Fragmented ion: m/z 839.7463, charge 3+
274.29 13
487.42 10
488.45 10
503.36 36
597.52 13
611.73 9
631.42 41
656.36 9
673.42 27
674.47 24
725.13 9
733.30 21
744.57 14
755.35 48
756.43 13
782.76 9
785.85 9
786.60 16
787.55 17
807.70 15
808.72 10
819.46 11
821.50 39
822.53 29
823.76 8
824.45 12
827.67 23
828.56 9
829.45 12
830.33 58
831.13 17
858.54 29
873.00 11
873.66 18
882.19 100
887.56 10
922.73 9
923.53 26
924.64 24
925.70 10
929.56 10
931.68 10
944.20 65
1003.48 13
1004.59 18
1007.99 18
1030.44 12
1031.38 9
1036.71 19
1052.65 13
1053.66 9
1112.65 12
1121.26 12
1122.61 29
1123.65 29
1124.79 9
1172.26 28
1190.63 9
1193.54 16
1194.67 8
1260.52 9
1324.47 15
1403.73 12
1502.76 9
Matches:
1. LYYTDVSPTGGGIYTANLQGGDVR 90%
Mods: none
Formula: C111H169N29O38
Calculated monoisotopic mass: 2516.2183 Da
Precursor mass error: -0.5 ppm
Explained intensity: 53%
Cleavages seen: 11 of 23
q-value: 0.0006
Observed mass: 2516.217 Da
Assignments:
274.29,y2
503.36,y5
597.52,y11++ or b12-H2O++
631.42,y6
656.36,b5
744.57,y7 or b14++
755.35,b6
756.43,b6 M+1
821.50,b16-H2O++
824.45,b7-H2O
830.33,b16++
858.54,y8
882.19,y18++
887.56,b17++
922.73,y19-H2O++
929.56,y9
931.68,y19++
944.20,b18++
1007.99,b19++
1036.71,b20++
1121.26,y22++
1122.61,b22++
1172.26,b23++
1403.73,y14-NH3

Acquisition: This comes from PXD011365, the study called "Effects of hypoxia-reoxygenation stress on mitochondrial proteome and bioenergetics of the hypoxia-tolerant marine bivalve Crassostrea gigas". The sample was sourced from Magallana gigas. Conditions of this sample: material: gill mitochondria. The sample was digested using trypsin. Fragment ions were generated by CID. Fragment tolerance: 0.5 m/z.